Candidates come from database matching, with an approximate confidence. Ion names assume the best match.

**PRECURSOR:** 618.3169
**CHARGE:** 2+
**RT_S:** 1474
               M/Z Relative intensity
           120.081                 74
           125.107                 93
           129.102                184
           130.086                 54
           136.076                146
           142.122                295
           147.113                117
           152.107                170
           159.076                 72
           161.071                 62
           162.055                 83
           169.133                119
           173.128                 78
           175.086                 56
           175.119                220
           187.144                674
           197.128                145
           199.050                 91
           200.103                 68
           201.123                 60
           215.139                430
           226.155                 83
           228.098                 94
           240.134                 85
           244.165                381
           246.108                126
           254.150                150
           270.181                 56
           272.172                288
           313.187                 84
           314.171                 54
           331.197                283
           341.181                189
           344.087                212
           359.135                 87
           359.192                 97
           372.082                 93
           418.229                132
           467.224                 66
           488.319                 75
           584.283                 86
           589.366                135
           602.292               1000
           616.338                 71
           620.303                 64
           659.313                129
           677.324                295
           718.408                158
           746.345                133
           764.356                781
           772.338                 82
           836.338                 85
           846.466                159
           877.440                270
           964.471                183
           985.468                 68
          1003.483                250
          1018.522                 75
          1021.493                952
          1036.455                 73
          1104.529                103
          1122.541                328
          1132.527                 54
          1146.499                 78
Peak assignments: y5-H2O = 602.29 | y10 = 1021.49 | y7 = 764.36 | a2 = 187.14 | b2 = 215.14 | y2 = 244.17 | y11 = 1122.54 | y6 = 677.32 | y3 = 331.20 | y8 = 877.44 | y10-H2O = 1003.48 | b4-H2O = 341.18 | y1-H2O = 129.10 | y9 = 964.47 | b3-H2O = 254.15 | b2-H2O = 197.13 | y7-H2O = 746.35 | y4 = 418.23 | y6-H2O = 659.31 | int. TGS = 246.11 | y1 = 147.11 | y11-H2O = 1104.53 | b4 = 359.19 | int. TGS-H2O = 228.10 | y3-H2O = 313.19 | y2-H2O = 226.16 | int. SL-CO = 173.13 | int. TG = 159.08 | y5 = 620.30 | int. SL = 201.12 | y3-NH3 = 314.17 | y1-NH3 = 130.09
Best hit: LTGSLSGW[Oxidation]SSPK - 0.90
Elemental formula: C54H86N14O19 | Theoretical neutral mass: 1234.6194 Da | Matched intensity: 69% | Bonds covered: 11 of 11 | Taxon: Homo sapiens | Measured neutral mass: 1234.619 Da | Residues the ladder does not order: none

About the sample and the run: Organism(s): Homo sapiens. enzyme=trypsin. The fragmentation method was HCD, and the measurements were made on Q Exactive.